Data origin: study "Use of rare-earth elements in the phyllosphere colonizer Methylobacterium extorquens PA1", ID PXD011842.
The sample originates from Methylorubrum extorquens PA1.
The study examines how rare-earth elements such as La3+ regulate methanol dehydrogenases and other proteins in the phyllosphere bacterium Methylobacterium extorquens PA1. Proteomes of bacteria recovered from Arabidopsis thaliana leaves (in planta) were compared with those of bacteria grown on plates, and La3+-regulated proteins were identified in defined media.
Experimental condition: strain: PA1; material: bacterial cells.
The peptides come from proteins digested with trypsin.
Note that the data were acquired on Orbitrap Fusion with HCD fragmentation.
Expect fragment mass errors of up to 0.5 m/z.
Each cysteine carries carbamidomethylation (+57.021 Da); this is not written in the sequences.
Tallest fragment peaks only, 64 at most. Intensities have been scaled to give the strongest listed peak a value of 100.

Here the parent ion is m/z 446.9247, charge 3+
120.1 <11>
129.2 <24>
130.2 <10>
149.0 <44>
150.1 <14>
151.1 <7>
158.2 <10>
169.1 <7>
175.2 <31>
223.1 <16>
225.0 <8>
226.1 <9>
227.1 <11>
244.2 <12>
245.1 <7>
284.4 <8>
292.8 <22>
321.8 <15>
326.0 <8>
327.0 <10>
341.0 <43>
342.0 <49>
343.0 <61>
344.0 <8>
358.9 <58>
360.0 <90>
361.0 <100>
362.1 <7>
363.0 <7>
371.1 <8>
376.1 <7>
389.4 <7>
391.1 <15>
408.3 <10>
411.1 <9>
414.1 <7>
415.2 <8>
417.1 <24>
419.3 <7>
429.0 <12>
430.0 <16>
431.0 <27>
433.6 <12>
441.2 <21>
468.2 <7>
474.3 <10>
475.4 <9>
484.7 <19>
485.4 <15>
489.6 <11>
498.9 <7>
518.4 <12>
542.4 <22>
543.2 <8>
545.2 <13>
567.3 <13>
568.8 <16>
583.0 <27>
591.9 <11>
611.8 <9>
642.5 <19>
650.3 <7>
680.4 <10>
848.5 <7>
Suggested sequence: VRDGRLPALGER (99%)
Chemical formula: C56H99N21O17
Calculated monoisotopic mass: 1337.7528 Da
Matched intensity: 33%
Bond coverage: 10 of 11
Order not shown by the fragments: G4-R5
Ion assignments: y1-NH3 158.2; y1 175.2; b5++ 292.8; y6++ 321.8; y3 361.0; y3 isotope 362.1; b3 371.1; y11+++ 414.1; b8++ 433.6; parent-H2O+++ 441.2; y4 474.3; y9++ 484.7; b10++ 518.4; y10++ 542.4; y5 545.2; b5-NH3 567.3; b11++ 583.0; y6 642.5; b8-NH3 848.5